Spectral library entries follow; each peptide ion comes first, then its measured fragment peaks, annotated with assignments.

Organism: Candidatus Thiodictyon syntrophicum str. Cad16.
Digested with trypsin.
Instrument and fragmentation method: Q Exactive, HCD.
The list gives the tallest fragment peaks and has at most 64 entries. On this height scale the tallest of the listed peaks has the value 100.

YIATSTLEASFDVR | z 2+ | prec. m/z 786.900
126.163[5];129.952[5];
133.065[12];135.900[6];
136.076[61] Y immonium;136.080[5];
138.230[6];159.092[8];
161.542[6];175.119[9] y1;
201.086[7] int. EA;201.658[7];
249.160[100] a2;250.111[7];
257.533[7];274.187[69] y2;
277.154[53] b2;282.575[7];
289.093[9];309.057[7];
324.435[9];348.191[12] b3;
349.728[8];368.011[8];
429.716[9];623.313[11] y5;
655.653[12];683.781[10];
694.351[38] y6;755.413[11];
823.390[30] y7;936.479[20] y8;
1037.526[34];1124.567[20] y10;
1225.608[16] y11;1296.642[57] y12;
1315.342[10];1543.682[12]
Reliability: near certain

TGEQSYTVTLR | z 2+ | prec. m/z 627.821
120.081[11];126.588[7];
136.076[12] Y immonium;158.082[8];
159.076[46] b2;164.417[7];
167.874[7];175.118[15] y1;
176.385[8];187.071[11] int. GE;
202.107[23];203.071[8];
230.384[10];244.092[17];
288.203[13] y2;305.145[11];
329.556[12];345.132[12];
389.249[19] y3;452.454[13];
493.185[12];589.367[24] y5;
701.134[12];729.393[12];
752.429[27] y6;797.446[18];
839.465[100] y7;935.419[13];
967.527[40] y8;1173.031[16]
Reliability: near certain

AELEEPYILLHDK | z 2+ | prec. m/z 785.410
129.919[5];139.920[5];
145.613[5];147.113[6] y1;
148.212[6];169.873[6];
173.092[8] a2;180.433[6];
201.087[41] b2;202.959[6];
215.138[10] int. EL-CO;221.118[6];
221.129[7];230.117[6];
236.836[7];238.030[7];
241.083[6];242.968[7];
243.134[15] int. EL;253.092[11] int. HD;
257.444[6];314.171[9] b3;
372.176[8] int. ELE;399.198[36] y3;
443.213[8] b4;444.072[8];
444.103[10];501.874[8];
605.533[8];625.367[16] y5;
798.875[13];998.566[100] y8;
1192.208[11];1255.726[10];
1363.638[11];1557.035[12]
Reliability: near certain